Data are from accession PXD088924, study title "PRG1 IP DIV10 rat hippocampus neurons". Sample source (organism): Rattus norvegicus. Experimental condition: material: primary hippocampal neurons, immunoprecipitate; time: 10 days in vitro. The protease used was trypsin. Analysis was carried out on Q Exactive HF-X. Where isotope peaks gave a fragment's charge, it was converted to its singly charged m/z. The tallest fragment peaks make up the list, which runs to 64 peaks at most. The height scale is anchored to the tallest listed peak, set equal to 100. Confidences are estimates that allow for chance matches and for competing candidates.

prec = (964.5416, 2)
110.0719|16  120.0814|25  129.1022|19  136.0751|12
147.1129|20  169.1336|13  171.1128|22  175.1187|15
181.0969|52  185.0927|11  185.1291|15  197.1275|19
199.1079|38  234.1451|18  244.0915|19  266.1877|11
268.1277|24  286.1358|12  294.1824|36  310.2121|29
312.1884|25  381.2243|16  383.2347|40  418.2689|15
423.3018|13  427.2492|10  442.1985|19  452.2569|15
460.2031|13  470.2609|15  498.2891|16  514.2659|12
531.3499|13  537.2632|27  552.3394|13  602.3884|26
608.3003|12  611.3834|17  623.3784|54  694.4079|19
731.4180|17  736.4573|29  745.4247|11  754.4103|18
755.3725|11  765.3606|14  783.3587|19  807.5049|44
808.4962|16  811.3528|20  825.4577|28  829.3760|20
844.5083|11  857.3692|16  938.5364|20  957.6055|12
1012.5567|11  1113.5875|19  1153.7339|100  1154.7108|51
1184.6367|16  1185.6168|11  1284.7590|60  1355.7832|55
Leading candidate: SSSPTIAMPVLLEALALSK - near certain, 99%
Modifications: none; Molecular formula: C86H150N20O27S; Calculated monoisotopic mass: 1927.0700 Da; Explained intensity: 36%; Cleavages seen: 12 of 18; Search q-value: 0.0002; Protein's organism: Rattus norvegicus; Precursor neutral mass: 1927.069 Da; Order not fixed by the main ion series: S1-T5, P9-V10, A16-L17
Interpreted peaks:
* 1153.73 = y11
* 1284.76 = y12
* 1355.78 = y13
* 623.38 = int(PVLLEA)
* 310.21 = int(PVL)
* 602.39 = y6
* 147.11 = y1
* 129.10 = y1-H2O
* 442.20 = b5-H2O
* 244.09 = b3-H2O
* 234.15 = y2
* 731.42 = y7
* 418.27 = y4
* 552.34 = int(PVLLE)
* 460.20 = b5
* 531.35 = y5
* 957.61 = y9
* 514.27 = int(PTIAM)
* 844.51 = y8